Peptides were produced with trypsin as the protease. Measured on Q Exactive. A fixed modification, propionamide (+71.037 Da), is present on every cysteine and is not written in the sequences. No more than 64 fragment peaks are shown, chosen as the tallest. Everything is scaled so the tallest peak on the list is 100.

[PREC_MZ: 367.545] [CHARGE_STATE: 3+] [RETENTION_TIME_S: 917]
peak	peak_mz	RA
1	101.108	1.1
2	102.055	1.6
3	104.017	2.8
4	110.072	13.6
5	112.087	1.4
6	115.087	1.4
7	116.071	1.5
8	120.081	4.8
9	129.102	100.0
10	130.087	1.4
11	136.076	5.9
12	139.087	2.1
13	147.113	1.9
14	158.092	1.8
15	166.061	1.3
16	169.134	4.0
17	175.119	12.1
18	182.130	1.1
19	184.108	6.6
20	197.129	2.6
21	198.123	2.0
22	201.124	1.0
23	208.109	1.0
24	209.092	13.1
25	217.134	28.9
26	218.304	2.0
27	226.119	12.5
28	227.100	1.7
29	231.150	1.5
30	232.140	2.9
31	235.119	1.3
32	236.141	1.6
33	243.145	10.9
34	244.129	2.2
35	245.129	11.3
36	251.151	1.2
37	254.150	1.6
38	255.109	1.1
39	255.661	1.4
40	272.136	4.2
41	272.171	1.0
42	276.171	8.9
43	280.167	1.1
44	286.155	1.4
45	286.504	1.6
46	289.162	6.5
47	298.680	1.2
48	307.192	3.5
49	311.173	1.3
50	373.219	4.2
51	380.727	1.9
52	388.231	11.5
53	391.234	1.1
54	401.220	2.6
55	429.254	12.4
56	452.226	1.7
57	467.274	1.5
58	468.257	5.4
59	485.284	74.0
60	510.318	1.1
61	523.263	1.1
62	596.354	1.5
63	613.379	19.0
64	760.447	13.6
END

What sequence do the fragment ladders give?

With a charge of 3+, the precursor at m/z 367.545 amounts to 1099.613 Da as a neutral molecule.

y series, read from the C-terminus, starting from water plus a proton (19.018):
y1 175.119: +156.101 = R
y2 289.162: +114.043 = N
y3 388.231: +99.069 = V
y4 485.284: +97.053 = P
y5 613.379: +128.095 = K
y6 760.447: +147.068 = F
Spacing between the final y ion and MH+: 340.17 = a stretch that the mass alone does not identify

Sequence with mass gaps: [340.17]FKPVNR.

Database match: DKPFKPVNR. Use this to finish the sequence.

DKP weighs 340.175, for the gap of 340.17.
The whole peptide comes to 1099.614 Da, against 1099.613 measured.

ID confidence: 98%
Ion assignments: {"immonium K": 101.108, "immonium R-NH3": 112.087, "immonium F": 120.081, "y1-NH3": 158.092, "PV-CO internal": 169.134, "y1": 175.119, "PV internal": 197.129, "PF-CO internal": 217.134, "b2-H2O": 226.119, "b2-NH3": 227.100, "y4^2+": 243.145, "b2": 244.129, "PF internal": 245.129, "y2-NH3": 272.136, "FK internal": 276.171, "y7^3+": 286.504, "y2": 289.162, "y5-NH3^2+": 298.680, "y5^2+": 307.192, "PVN internal": 311.173, "y6^2+": 380.727, "y3": 388.231, "y7^2+": 429.254, "y4-H2O": 467.274, "y4-NH3": 468.257, "y4": 485.284, "y5-NH3": 596.354, "y5": 613.379, "y6": 760.447}